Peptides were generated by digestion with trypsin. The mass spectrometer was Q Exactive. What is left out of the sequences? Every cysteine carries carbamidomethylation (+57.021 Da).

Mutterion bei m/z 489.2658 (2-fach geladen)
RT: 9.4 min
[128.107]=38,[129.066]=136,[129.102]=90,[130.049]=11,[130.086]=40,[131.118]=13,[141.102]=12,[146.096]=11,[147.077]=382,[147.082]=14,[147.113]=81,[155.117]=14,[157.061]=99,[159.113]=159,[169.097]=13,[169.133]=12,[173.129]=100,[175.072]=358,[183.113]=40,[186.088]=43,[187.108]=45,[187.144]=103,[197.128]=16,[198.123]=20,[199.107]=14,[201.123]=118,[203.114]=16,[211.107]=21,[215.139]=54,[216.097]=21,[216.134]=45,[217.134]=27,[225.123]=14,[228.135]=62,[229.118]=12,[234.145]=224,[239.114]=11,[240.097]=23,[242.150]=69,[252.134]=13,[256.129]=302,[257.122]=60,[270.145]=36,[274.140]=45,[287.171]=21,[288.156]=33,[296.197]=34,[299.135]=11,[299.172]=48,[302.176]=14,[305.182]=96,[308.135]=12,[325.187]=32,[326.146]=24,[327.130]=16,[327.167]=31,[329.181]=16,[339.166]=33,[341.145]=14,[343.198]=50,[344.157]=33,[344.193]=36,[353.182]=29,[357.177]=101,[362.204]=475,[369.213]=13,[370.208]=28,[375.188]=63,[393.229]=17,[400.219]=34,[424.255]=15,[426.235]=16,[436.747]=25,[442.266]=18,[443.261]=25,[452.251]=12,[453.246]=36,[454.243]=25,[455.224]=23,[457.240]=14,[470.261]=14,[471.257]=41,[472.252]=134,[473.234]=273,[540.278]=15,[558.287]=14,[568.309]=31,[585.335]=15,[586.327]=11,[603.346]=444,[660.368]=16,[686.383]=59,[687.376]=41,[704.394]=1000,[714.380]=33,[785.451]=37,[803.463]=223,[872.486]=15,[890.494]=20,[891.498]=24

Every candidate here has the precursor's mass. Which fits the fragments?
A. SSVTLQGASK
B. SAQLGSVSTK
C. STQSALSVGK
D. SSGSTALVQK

A
Matched b and y ions by option: 12 for A, 4 for B, 2 for C and 4 for D.

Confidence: very high
What each peak is: 147.11 [y1], 234.15 [y2], 305.18 [y3], 362.20 [y4], 603.35 [y6], 302.18 [y6++], 704.39 [y7], 803.46 [y8], 890.49 [y9], 175.07 [b2], 274.14 [b3], 375.19 [b4], 129.10 [y1-H2O], 130.09 [y1-NH3], 216.13 [y2-H2O], 287.17 [y3-H2O], 288.16 [y3-NH3], 344.19 [y4-H2O], 472.25 [y5-H2O], 473.23 [y5-NH3], 585.34 [y6-H2O], 686.38 [y7-H2O], 785.45 [y8-H2O], 393.23 [y8-H2O++], 872.49 [y9-H2O], 436.75 [y9-H2O++], 157.06 [b2-H2O], 256.13 [b3-H2O], 357.18 [b4-H2O], 470.26 [b5-H2O], 147.08 [a2], 129.07 [internal GA], 159.11 [internal SV-CO], 169.10 [internal SV-H2O], 173.13 [internal VT-CO], 183.11 [internal VT-H2O], 186.09 [internal QG], 187.11 [internal SV], 187.14 [internal TL-CO], 197.13 [internal TL-H2O], 201.12 [internal VT], 215.14 [internal TL], 216.10 [internal GAS], 242.15 [internal LQ], 257.12 [internal QGA], 299.17 [internal LQG], 325.19 [internal TLQ-H2O], 343.20 [internal TLQ], 344.16 [internal QGAS], 370.21 [internal LQGA], 400.22 [internal TLQG], 442.27 [internal VTLQ]